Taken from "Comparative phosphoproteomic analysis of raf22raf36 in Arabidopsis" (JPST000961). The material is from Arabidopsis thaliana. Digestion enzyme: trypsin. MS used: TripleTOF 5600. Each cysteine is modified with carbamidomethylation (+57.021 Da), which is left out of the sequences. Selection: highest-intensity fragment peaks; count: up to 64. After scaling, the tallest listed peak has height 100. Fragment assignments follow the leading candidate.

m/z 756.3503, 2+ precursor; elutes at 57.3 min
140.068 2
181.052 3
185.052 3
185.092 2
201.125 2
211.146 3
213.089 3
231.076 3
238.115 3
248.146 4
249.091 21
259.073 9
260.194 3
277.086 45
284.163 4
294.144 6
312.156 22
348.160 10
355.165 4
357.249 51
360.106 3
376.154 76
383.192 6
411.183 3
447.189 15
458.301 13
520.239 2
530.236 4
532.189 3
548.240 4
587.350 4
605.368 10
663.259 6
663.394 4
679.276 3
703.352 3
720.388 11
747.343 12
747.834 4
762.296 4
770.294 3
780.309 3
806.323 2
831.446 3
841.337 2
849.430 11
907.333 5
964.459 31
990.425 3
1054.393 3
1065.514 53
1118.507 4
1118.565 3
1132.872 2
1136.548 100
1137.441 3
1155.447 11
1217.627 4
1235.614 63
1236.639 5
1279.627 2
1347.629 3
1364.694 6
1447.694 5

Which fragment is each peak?
260.194 [y2] | 357.249 [y3] | 458.301 [y4] | 605.368 [y5] | 720.388 [y6] | 849.430 [y7] | 964.459 [y8] | 1065.514 [y9] | 1136.548 [y10] | 1235.614 [y11] | 277.086 [b2] | 376.154 [b3] | 447.189 [b4] | 548.240 [b5] | 663.259 [b6] | 907.333 [b8] | 1054.393 [b9] | 1155.447 [b10] | 587.350 [y5-H2O] | 1217.627 [y11-H2O] | 1347.629 [y12-NH3] | 259.073 [b2-H2O] | 312.156 [b3-CH4SO] | 383.192 [b4-CH4SO] | 530.236 [b5-H2O] | 1137.441 [b10-H2O] | 249.091 [a2] | 348.160 [a3] | 520.239 [a5] | 747.343 [precursor-H2O 2+] | 747.834 [precursor-NH3 2+] | 360.106 [int. DED]

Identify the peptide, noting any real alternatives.
1. M(+15.99)EVATDEDFTPIK (0.99)

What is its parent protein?
Soluble inorganic pyrophosphatase 6, chloroplastic (PPA6, Q9LXC9), residues 119 to 131; it is shared, with other genes numbering 1.

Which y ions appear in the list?
y2, y3, y4, y5, y6, y7, y8, y9, y10 and y11.

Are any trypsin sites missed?
Missed cleavages: none.